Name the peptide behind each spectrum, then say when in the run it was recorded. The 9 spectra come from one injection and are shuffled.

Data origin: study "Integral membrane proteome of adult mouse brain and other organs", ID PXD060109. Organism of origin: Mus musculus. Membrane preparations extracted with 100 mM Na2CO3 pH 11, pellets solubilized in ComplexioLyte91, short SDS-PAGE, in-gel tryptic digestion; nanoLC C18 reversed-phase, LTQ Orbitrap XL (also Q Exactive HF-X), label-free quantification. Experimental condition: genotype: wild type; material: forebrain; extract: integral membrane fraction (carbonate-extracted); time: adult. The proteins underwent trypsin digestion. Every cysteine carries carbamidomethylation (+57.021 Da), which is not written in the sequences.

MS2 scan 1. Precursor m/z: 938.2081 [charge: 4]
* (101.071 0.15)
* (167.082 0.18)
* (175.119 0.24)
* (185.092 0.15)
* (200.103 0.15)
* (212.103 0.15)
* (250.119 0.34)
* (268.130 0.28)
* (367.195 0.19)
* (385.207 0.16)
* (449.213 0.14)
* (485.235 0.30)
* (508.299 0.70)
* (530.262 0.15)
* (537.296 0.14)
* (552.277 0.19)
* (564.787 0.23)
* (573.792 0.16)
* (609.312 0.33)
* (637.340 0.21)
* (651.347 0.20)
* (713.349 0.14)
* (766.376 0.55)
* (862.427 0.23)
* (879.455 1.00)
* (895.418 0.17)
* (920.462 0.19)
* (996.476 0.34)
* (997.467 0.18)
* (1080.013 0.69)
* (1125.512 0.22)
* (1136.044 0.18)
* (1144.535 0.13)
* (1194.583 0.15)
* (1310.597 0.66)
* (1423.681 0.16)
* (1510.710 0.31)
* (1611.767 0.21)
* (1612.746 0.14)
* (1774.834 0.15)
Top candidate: NPSGPVVDLPSTAQVEPSVTYTSLGQETEEEPHVR, near certain
Ions assigned:
ion	m/z
y1	175.12
y4	508.30
y5	637.34
y7	895.42
y8	996.48
y9	1125.51
y11	1310.60
y12	1423.68
y13	1510.71
y14	1611.77
y15	1774.83
y19(2+)	1080.01
y20(2+)	1144.54
b2	212.10
b6	552.28
b7	651.35
b8	766.38
b9	879.46
b9-NH3	862.43
internal PS-H2O	167.08
internal PS	185.09
internal AQ	200.10
internal PSVT	385.21
internal PSTAQ	485.24
imm Q	101.07
RT: 109.4 min

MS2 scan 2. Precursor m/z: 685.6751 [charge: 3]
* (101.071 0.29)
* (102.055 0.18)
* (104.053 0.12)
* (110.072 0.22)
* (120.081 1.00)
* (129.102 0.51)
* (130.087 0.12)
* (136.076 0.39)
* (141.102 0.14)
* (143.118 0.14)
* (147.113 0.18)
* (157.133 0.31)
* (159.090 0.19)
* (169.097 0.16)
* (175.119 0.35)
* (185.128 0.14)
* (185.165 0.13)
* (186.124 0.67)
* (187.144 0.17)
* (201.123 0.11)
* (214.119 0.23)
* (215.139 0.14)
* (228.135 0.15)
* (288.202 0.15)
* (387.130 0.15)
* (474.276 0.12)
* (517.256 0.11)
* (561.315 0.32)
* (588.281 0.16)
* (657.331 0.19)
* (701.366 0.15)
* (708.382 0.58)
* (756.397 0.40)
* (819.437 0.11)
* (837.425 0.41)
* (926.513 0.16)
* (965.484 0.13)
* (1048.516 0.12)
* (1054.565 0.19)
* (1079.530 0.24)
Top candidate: AIQQM[Oxidation]LFQNQEFSWLR, near certain
Ions assigned:
ion	m/z
y1	175.12
y2	288.20
y4	561.32
y5	708.38
y6	837.43
y7	965.48
y8	1079.53
b2	185.13
b5	588.28
b6	701.37
a2	157.13
imm Q	101.07
imm E	102.06
imm M	104.05
imm F	120.08
imm W	159.09
RT: 131.1 min

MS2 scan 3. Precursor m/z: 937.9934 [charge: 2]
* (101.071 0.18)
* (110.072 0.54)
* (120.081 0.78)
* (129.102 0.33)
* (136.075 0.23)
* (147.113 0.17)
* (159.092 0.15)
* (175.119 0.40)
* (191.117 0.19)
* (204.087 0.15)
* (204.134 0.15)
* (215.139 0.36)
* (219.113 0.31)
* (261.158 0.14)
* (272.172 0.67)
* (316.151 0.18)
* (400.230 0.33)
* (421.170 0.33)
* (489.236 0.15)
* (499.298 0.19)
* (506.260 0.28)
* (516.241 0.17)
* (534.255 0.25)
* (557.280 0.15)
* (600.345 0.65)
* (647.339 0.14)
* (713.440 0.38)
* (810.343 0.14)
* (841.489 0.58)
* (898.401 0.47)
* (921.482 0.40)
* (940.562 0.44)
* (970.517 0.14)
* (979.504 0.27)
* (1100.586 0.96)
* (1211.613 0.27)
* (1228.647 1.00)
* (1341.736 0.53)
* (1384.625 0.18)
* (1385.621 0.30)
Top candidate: FASDLLQCVQLTVQPR, near certain
Ions assigned:
ion	m/z
y1	175.12
y2	272.17
y3	400.23
y4	499.30
y5	600.35
y7	841.49
y8	940.56
y9	1100.59
y10	1228.65
y11	1341.74
b2	219.11
b4	421.17
b5	534.26
b6	647.34
y10-NH3	1211.61
b5-H2O	516.24
a2	191.12
a5	506.26
internal LT	215.14
internal SDL	316.15
imm Q	101.07
imm F	120.08
RT: 126.2 min

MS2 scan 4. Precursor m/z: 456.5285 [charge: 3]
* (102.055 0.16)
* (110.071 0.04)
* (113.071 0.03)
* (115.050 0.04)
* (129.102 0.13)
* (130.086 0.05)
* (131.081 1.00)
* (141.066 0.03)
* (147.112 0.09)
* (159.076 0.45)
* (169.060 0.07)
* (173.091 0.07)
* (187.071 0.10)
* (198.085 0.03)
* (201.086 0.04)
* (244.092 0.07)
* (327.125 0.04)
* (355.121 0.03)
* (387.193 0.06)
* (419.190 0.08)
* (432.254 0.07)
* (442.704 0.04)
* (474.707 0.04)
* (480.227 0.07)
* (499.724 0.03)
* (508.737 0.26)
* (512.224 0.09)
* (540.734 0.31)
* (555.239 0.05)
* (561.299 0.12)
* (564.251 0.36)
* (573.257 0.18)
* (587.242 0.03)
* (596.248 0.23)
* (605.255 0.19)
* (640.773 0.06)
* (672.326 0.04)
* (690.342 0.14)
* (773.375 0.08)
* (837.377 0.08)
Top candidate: SAEGGEM[Oxidation]EEREK, near certain
Ions assigned:
ion	m/z
y1	147.11
y3	432.25
y4	561.30
y5	690.34
y6	837.38
y6(2+)	419.19
y8(2+)	512.22
y9(2+)	540.73
y10(2+)	605.26
y11(2+)	640.77
b2	159.08
y1-H2O	129.10
y1-NH3	130.09
y5-H2O	672.33
y6-CH4SO	773.38
y6-CH4SO(2+)	387.19
y7-H2O(2+)	474.71
y8-CH4SO(2+)	480.23
y9-CH4SO(2+)	508.74
y10-CH4SO(2+)	573.26
y10-H2O(2+)	596.25
b2-H2O	141.07
a2	131.08
internal GG	115.05
internal EG-H2O	169.06
internal AE-CO	173.09
internal EG	187.07
internal AE	201.09
internal EGG	244.09
imm E	102.06
RT: 13.4 min

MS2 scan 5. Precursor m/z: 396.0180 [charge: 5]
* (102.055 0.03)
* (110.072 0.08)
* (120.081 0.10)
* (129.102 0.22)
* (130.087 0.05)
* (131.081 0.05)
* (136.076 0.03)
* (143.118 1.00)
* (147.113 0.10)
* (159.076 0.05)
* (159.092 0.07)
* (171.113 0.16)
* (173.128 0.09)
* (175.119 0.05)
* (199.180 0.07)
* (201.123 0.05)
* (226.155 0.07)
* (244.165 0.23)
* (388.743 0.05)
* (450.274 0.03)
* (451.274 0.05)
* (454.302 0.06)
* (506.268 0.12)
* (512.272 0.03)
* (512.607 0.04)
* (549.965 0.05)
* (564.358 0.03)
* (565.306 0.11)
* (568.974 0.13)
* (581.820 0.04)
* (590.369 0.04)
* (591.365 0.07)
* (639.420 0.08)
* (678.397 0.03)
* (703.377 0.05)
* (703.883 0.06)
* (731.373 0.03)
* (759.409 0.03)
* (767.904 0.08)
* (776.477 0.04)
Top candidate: GITGIEDKEAWHGKPLPK, near certain
Ions assigned:
ion	m/z
y1	147.11
y2	244.17
y4	454.30
y6	639.42
y7	776.48
y7(2+)	388.74
y10(2+)	581.82
y12(2+)	703.38
y13(2+)	767.90
y13(3+)	512.27
y14(3+)	549.97
y15(3+)	568.97
b2	171.11
y1-H2O	129.10
y1-NH3	130.09
y2-H2O	226.16
a2	143.12
internal TG-CO	131.08
internal TG	159.08
imm E	102.06
imm H	110.07
imm W	159.09
y13(3+) isotope	512.61
y12(2+) isotope	703.88
RT: 66.0 min

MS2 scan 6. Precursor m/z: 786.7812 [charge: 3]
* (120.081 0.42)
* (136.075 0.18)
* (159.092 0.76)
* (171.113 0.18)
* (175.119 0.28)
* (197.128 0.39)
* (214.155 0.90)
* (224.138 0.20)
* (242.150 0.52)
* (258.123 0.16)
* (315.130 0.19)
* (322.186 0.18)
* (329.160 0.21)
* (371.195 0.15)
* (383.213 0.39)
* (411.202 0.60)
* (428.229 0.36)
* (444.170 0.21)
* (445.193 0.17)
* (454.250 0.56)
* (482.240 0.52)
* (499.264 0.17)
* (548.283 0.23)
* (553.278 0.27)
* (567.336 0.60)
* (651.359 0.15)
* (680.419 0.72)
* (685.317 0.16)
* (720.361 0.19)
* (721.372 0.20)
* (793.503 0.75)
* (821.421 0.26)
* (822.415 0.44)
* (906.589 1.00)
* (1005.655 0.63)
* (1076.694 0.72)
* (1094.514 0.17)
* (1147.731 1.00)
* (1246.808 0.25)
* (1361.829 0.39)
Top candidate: QLWAAVEAQDVAAVLLLLAHAR, near certain
Ions assigned:
ion	m/z
y1	175.12
y3	383.21
y4	454.25
y5	567.34
y6	680.42
y7	793.50
y8	906.59
y9	1005.66
y10	1076.69
y11	1147.73
y12	1246.81
y13	1361.83
b2	242.15
b3	428.23
b4	499.26
b2-H2O	224.14
b3-NH3	411.20
b4-NH3	482.24
b5-NH3	553.28
b6-H2O	651.36
a2	214.16
internal AV	171.11
internal WA	258.12
internal AQD	315.13
internal LAH	322.19
internal WAA	329.16
internal EAQD	444.17
imm W	159.09
RT: 148.4 min

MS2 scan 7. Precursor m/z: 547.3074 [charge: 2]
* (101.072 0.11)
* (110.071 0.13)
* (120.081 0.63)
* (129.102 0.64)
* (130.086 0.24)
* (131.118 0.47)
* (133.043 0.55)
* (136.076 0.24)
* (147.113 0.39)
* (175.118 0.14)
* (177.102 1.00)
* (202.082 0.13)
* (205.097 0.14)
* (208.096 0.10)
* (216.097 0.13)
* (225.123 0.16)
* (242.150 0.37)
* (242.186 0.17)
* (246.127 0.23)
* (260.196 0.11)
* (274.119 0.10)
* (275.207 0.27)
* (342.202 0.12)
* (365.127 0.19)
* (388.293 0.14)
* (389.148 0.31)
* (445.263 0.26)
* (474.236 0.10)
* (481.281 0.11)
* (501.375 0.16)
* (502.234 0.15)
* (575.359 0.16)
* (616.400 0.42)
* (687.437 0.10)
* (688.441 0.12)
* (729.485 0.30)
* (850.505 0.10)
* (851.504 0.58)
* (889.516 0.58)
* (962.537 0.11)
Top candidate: GFCIDILKK, near certain
Ions assigned:
ion	m/z
y1	147.11
y2	275.21
y3	388.29
y4	501.38
y5	616.40
y6	729.49
y7	889.52
y7(2+)	445.26
b2	205.10
b3	365.13
y1-H2O	129.10
y1-NH3	130.09
a2	177.10
internal LK	242.19
internal CI-CO	246.13
internal CI	274.12
internal IDI	342.20
internal CID	389.15
internal CIDI	502.23
imm F	120.08
imm C(cam)	133.04
RT: 92.4 min

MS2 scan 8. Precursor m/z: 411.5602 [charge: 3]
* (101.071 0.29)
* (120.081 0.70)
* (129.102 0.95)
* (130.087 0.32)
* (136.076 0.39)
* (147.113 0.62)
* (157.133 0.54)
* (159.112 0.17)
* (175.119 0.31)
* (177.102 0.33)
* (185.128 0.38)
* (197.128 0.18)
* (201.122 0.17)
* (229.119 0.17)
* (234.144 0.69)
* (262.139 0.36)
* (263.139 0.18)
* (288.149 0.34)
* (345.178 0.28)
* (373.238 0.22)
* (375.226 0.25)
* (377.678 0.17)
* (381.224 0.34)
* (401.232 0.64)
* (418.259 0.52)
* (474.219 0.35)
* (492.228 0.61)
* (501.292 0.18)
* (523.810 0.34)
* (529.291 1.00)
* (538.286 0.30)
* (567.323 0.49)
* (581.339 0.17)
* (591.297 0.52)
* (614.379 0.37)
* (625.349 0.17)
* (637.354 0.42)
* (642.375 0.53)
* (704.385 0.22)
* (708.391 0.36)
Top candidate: RMLQLVEESK, near certain
Ions assigned:
ion	m/z
y1	147.11
y2	234.14
y4	492.23
y5	591.30
y6	704.39
b2	288.15
b3	401.23
b3(2+)	201.12
b4	529.29
b5	642.38
y1-H2O	129.10
y1-NH3	130.09
y3-H2O	345.18
y4-H2O	474.22
b5-NH3	625.35
a3	373.24
a4	501.29
a5	614.38
internal VE	229.12
imm Q	101.07
Likely also present: LAVYIDK (2+, m/z 411.24): b2 185.13, y2 262.14, y3 375.23, y4 538.29, y5 637.35, y6 708.39
RT: 61.9 min

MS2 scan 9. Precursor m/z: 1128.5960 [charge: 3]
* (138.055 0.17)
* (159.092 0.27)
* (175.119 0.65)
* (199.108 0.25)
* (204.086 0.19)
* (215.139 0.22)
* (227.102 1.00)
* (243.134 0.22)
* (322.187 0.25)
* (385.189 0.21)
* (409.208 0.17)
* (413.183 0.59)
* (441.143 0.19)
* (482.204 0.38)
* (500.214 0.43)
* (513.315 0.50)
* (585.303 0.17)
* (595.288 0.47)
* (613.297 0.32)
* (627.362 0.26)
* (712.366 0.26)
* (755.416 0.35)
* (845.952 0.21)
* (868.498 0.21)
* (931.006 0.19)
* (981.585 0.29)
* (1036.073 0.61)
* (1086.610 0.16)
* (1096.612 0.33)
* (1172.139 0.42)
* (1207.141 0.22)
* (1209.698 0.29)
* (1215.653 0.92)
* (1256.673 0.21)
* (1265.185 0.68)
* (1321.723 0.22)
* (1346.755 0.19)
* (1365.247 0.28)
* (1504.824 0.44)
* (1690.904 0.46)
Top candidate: IEPEWSIVSGNTPIAVWGTHLDLIQNPQIR, near certain
Ions assigned:
ion	m/z
y1	175.12
y4	513.32
y5	627.36
y6	755.42
y7	868.50
y8	981.59
y9	1096.61
y10	1209.70
y11	1346.76
y13	1504.82
y14	1690.90
y14(2+)	845.95
y16(2+)	931.01
y18(2+)	1036.07
y19(2+)	1086.61
y21(2+)	1172.14
y22(2+)	1215.65
y23(2+)	1265.19
y24(2+)	1321.72
y25(2+)	1365.25
b2	243.13
y22-NH3(2+)	1207.14
y23-NH3(2+)	1256.67
a2	215.14
internal TP	199.11
internal EP	227.10
internal PEW	413.18
internal PEWS	500.21
internal PEWSI	613.30
internal PEWSIV	712.37
imm W	159.09
RT: 137.8 min